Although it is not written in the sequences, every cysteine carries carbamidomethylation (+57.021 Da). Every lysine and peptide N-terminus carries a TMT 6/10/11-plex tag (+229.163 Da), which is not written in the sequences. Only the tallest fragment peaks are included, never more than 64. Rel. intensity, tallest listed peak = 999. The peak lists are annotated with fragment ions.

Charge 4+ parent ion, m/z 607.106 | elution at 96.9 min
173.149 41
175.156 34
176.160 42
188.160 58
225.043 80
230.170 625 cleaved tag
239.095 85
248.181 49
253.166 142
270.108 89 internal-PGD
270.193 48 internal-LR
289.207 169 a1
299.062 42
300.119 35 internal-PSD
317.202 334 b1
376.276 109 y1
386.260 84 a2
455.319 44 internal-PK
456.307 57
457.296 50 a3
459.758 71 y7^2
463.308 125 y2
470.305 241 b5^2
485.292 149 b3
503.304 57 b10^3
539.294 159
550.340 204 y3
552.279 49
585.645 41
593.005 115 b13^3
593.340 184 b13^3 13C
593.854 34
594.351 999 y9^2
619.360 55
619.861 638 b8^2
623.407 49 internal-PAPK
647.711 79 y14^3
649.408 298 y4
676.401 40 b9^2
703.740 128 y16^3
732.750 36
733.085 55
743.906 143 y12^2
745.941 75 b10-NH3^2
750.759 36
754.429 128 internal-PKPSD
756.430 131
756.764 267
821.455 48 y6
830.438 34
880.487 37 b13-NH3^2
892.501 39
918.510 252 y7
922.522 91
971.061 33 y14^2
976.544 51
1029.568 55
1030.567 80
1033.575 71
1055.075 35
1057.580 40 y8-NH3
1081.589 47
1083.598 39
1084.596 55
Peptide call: SPAPKPSDLRPGDVSSK
Posterior probability: 0.99
Formula: C98[13C]12H184N25[15N]3O32
Monoisotopic mass: 2424.3945 Da
Intensity explained: 73%
Bond coverage: 11 of 16
Species: Homo sapiens
Residues the ladder does not order: P2-A3, P4-K5, P6-D8, G12-D13

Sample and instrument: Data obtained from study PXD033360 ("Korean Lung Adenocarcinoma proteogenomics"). Sample source (organism): Homo sapiens. Conditions of this sample: material: lung tissue; clinical group: never-smoker lung adenocarcinoma without EGFR or ALK alteration; extract: tryptic peptides, high-pH reversed-phase fraction, global proteome; fraction: 6. Protease for the digest: trypsin. Which instrument and fragmentation? Q Exactive and HCD.